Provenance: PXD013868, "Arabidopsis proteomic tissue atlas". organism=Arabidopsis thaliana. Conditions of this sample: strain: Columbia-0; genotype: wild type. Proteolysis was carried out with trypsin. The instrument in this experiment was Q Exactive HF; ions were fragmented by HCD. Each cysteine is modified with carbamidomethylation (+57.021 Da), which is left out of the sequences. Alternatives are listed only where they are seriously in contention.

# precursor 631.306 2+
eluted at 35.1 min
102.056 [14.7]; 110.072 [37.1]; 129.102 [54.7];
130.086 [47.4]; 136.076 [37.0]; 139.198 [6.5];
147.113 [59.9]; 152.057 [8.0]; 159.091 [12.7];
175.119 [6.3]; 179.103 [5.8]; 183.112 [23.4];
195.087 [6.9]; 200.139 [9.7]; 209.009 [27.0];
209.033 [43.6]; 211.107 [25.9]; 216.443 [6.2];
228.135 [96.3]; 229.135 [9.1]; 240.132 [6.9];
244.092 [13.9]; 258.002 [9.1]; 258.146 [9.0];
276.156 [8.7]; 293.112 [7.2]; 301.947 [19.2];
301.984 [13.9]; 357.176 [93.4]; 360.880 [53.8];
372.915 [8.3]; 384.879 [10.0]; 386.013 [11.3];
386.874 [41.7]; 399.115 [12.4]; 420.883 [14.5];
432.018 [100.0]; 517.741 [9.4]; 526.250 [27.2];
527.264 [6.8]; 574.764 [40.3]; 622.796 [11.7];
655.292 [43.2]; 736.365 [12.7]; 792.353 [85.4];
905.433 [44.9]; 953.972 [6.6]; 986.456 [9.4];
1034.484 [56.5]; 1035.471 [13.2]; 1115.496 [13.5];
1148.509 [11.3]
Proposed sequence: LNELHESYEK
Confidence: 0.99
Mods: none
Elemental formula: C55H84N14O20
Theoretical neutral mass: 1260.5986 Da
Matched intensity: 65%
Bonds covered: 8 of 9
Measured neutral mass: 1260.597 Da
Order not fixed by the main ion series: S7-Y8
Peak labels: [(228.135, "b2"), (357.176, "b3"), (792.353, "y6"), (147.113, "y1"), (1034.484, "y8"), (129.102, "y1-H2O"), (130.086, "y1-NH3"), (905.433, "y7"), (655.292, "y5"), (574.764, "y9²⁺"), (110.072, "H immonium"), (136.076, "Y immonium"), (526.250, "y4"), (211.107, "b2-NH3"), (102.056, "E immonium"), (244.092, "int(NE)"), (1115.496, "b9"), (736.365, "b6"), (622.796, "precursor-NH3²⁺"), (1148.509, "y9"), (200.139, "a2"), (517.741, "y8²⁺"), (986.456, "b8"), (258.146, "y2-H2O"), (276.156, "y2"), (293.112, "int(YE)")]